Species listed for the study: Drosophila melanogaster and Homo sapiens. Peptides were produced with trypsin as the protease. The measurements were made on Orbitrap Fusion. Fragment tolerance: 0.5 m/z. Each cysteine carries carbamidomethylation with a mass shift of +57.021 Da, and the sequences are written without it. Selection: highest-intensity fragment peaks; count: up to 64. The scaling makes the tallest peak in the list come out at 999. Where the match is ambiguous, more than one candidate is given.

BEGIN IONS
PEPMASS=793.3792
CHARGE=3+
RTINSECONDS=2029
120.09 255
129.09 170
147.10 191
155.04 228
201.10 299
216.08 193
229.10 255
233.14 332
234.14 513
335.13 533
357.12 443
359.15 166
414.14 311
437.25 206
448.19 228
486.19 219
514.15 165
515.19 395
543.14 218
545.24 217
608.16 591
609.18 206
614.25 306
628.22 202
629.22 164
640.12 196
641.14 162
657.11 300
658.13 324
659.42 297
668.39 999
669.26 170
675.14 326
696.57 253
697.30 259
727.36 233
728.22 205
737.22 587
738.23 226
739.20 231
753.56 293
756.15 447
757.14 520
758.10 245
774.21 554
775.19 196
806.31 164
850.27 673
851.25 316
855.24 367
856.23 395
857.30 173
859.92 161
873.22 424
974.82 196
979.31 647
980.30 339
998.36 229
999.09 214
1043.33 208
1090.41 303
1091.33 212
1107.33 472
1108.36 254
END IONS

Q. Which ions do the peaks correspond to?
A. y1 = 147.10, y2 = 234.14, y3 = 335.13, b8²⁺ = 437.25, y4 = 448.19, b5-NH3 = 543.14, y5 = 608.16, y5 isotope = 609.18, b6-H2O = 657.11, b6-NH3 = 658.13, y11²⁺ = 668.39, b6 = 675.14, y12²⁺ = 696.57, y6 = 737.22, y6 isotope = 738.23, y13²⁺ = 753.56, b7-NH3 = 757.14, b7-NH3 isotope = 758.10, b7 = 774.21, b7 isotope = 775.19, y7 = 850.27, y7 isotope = 851.25, b8-H2O = 855.24, b8-NH3 = 856.23, b8-NH3 isotope = 857.30, b8 = 873.22, y17²⁺ = 974.82, y8 = 979.31, y8 isotope = 980.30, b10 = 1043.33, y9 = 1107.33, y9 isotope = 1108.36

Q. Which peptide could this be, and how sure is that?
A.
1. QSNTEDVVLGPMQELECLTSK 0.99

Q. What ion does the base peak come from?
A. The ion y11²⁺ gives the peak at m/z 668.39; it corresponds to the last 11 residues (PMQELECLTSK), charge 2+.